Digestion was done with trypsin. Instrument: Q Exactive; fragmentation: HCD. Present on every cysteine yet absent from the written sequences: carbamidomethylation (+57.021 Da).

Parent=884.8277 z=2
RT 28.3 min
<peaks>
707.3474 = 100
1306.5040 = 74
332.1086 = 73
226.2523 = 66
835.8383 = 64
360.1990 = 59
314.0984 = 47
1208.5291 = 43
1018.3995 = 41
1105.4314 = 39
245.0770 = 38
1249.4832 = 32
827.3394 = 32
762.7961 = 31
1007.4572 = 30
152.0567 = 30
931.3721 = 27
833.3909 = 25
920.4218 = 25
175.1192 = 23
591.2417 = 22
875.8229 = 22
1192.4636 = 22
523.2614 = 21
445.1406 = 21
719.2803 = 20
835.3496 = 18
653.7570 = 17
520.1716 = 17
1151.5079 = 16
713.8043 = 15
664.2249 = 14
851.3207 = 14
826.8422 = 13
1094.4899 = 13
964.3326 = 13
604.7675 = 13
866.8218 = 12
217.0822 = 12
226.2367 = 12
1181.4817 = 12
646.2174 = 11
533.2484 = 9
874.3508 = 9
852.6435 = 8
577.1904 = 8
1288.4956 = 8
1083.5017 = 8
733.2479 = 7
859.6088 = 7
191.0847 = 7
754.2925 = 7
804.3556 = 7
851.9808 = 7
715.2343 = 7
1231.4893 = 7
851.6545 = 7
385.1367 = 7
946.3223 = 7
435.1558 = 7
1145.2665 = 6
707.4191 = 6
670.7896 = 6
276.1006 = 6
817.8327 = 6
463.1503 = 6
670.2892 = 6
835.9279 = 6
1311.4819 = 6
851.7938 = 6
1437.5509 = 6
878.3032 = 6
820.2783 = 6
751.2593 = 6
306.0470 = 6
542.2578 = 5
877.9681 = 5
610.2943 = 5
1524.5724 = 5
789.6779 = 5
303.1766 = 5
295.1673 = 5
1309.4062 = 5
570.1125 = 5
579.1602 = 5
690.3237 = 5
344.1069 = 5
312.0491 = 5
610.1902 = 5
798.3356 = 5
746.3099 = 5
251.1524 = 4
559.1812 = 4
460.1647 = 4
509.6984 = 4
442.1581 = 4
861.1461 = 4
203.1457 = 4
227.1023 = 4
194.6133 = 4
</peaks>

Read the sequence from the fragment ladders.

Neutral precursor mass: 1767.641 Da, from m/z 884.8277 at charge 2+.

y series, reading in from the C-terminus, initial value water plus a proton (19.018):
y1 175.1192: +156.1014 = R
y2 303.1766: +128.0574 = Q
y3 360.1990: +57.0224 = G
y4 523.2614: +163.0624 = Y
y5 610.2943: +87.0329 = S
y6 707.3474: +97.0531 = P
y7 874.3508: +167.0034 = S(+79.97)
y8 931.3721: +57.0213 = G
y9 1018.3995: +87.0274 = S
y10 1105.4314: +87.0319 = S
y11 1192.4636: +87.0322 = S
y12 1249.4832: +57.0196 = G
y13 1306.5040: +57.0208 = G
y14 1437.5509: +131.0469 = M
y15 1524.5724: +87.0215 = S
Taking the last y ion from MH+ leaves 244.08 = a gap (could be D + E, or M(+15.99) + P, in either order)

b-ion ladder, read starting at the N-terminus, from a single proton (1.007):
b2 245.0770: +244.0697 = a gap (could be D + E, or M(+15.99) + P, in either order)
b3 332.1086: +87.0316 = S
b4 463.1503: +131.0417 = M
b5 520.1716: +57.0213 = G
b6 577.1904: +57.0188 = G
b7 664.2249: +87.0345 = S
b8 751.2593: +87.0344 = S

These steps get as far as [gap 244.0697]SMGGSSSGS(ph)PSYGQR, leaving the gaps open.

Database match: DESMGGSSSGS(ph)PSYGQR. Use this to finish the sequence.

DE accounts for the 244.0697 gap (calc. 244.070).
Whole peptide: calculated 1767.641 Da, measured 1767.641.

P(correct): 99%
Interpreted peaks: 707.3474 -> y(6), 1306.5040 -> y(13), 332.1086 -> b(3), 835.8383 -> precursor-H3PO4++, 360.1990 -> y(3), 314.0984 -> b(3)-H2O, 1208.5291 -> y(13)-H3PO4, 1018.3995 -> y(9), 1105.4314 -> y(10), 245.0770 -> b(2), 1249.4832 -> y(12), 762.7961 -> y(15)++, 1007.4572 -> y(10)-H3PO4, 931.3721 -> y(8), 833.3909 -> y(8)-H3PO4, 920.4218 -> y(9)-H3PO4, 175.1192 -> y(1), 875.8229 -> precursor-H2O++, 1192.4636 -> y(11), 523.2614 -> y(4), 445.1406 -> b(4)-H2O, 719.2803 -> y(14)++, 653.7570 -> y(13)++, 520.1716 -> b(5), 1151.5079 -> y(12)-H3PO4, 713.8043 -> y(15)-H3PO4++, 664.2249 -> b(7), 1094.4899 -> y(11)-H3PO4, 964.3326 -> b(11)-H3PO4, 604.7675 -> y(13)-H3PO4++, 217.0822 -> a(2), 646.2174 -> b(7)-H2O, 874.3508 -> y(7), 577.1904 -> b(6), 1288.4956 -> y(13)-H2O, 733.2479 -> b(8)-H2O, 435.1558 -> a(4), 670.7896 -> y(14)-H3PO4++ isotope, 276.1006 -> int. SMG, 463.1503 -> b(4), 670.2892 -> y(14)-H3PO4++, 1311.4819 -> b(14)-H3PO4, 1437.5509 -> y(14), 820.2783 -> b(9)-H2O, 751.2593 -> b(8), 610.2943 -> y(5), 1524.5724 -> y(15), 303.1766 -> y(2), 690.3237 -> y(6)-NH3, 559.1812 -> b(6)-H2O, 509.6984 -> y(9)++